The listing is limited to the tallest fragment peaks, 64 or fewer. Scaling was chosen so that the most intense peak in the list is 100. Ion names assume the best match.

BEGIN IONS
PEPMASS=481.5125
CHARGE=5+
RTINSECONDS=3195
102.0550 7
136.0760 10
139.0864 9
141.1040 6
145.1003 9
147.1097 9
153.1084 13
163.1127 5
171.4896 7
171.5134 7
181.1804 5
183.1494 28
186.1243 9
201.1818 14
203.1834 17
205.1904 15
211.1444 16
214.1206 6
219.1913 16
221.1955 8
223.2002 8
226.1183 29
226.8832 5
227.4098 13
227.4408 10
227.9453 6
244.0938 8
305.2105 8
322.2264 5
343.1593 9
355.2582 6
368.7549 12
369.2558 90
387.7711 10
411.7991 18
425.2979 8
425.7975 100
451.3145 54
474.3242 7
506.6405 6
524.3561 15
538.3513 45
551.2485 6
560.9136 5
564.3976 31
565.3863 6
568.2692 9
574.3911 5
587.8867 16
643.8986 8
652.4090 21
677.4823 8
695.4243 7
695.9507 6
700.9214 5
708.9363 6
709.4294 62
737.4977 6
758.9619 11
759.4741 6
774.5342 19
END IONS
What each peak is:
  102.06 Imm-E
  183.15 LP-CO internal
  211.14 LP internal
  226.12 PQ internal
  305.21 intact tag
  343.16 VEN internal
  369.26 b1++
  387.77 y4++
  425.80 b2++
  451.31 y1
  474.32 b3++
  538.35 b4++
  564.40 y2
  568.27 PQVEN internal
  587.89 b5++
  643.90 b6-NH3++
  652.41 b6++
  677.48 y3
  700.92 b7-NH3++
  709.43 b7++
  758.96 b8++
  774.53 y4
Candidates: {"(+304.21)-K(+304.21)LPQVENVLPLLK(+304.21)": "confident"}
Mods: an iTRAQ 8-plex tag on the N-terminus, an iTRAQ 8-plex tag on K1 and an iTRAQ 8-plex tag on K13; Molecular formula: C91[13C]21H195N26[15N]3O27; Mass error: -5.5 ppm; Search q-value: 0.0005; Observed mass: 2402.526 Da

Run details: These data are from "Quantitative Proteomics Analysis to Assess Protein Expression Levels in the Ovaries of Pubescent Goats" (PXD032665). The sample was sourced from Capra hircus. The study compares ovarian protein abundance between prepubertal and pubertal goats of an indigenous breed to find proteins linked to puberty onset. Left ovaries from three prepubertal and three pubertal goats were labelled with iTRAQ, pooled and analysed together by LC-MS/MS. Enzymatic digestion was performed using trypsin. The instrument was Q Exactive HF.